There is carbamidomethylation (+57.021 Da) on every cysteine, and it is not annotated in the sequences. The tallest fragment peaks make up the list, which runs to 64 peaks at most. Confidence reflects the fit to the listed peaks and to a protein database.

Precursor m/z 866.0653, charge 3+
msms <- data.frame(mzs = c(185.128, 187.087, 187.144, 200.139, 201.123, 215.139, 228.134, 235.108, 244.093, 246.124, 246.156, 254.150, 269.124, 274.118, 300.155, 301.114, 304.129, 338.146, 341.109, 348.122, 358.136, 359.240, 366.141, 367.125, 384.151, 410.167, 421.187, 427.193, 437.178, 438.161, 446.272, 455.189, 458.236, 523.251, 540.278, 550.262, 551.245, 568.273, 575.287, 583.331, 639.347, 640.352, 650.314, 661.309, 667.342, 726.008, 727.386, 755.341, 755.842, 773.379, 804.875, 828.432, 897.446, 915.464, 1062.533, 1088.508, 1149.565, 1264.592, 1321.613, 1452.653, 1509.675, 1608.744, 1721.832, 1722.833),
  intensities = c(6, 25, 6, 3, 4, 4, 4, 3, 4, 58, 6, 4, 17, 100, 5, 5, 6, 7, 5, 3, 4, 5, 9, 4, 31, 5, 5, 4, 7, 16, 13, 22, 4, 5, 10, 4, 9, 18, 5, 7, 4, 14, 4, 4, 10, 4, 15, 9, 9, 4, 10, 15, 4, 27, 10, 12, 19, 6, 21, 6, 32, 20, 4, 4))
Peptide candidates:
  SWFPGNDAIVGMGDSFSTSGHSLAR - very high
PTMs: none | Theoretical neutral mass: 2595.1812 Da | Precursor error: -2.8 ppm | Intensity explained: 77% | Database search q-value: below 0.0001 | Source protein: Membrane associated secretion system protein (tadG, B6ER02) | Position in protein: 131-155 | Measured neutral mass: 2595.174 Da | Order not fixed by the main ion series: S1-W2, P4-A8, A24-R25
Fragment assignments: 274.118 (b2), 246.124 (a2), 1509.675 (y15), 384.151 (int PGND), 915.464 (y9), 455.189 (int PGNDA), 1321.613 (y13), 1608.744 (y16), 1149.565 (y11), 568.273 (int PGNDAI), 269.124 (int PGN), 727.386 (y7), 828.432 (y8), 640.352 (y6), 446.272 (y4), 1088.508 (y22++), 1062.533 (y10), 804.875 (y16++), 755.842 (y15++ iso1), 755.341 (y15++), 583.331 (y5), 185.128 (int AI), 1452.653 (y14), 246.156 (y2), 1264.592 (y12), 301.114 (int NDA), 300.155 (int DAI), 421.187 (b3), 359.240 (y3), 575.287 (y11++), 661.309 (y13++), 1722.833 (y17 iso1), 458.236 (y9++), 726.008 (y22+++), 897.446 (y9-H2O), 358.136 (int GNDA), 1721.832 (y17), 201.123 (int SL), 235.108 (int SF)

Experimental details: The specimen is from Aliivibrio salmonicida LFI1238. Conditions of this sample: strain: LFI1238; medium: minimal medium with 1% beta-chitin as sole carbon source; time: mid-exponential phase. Digestion: trypsin. Instrument used: Q Exactive. Fragmentation used: HCD.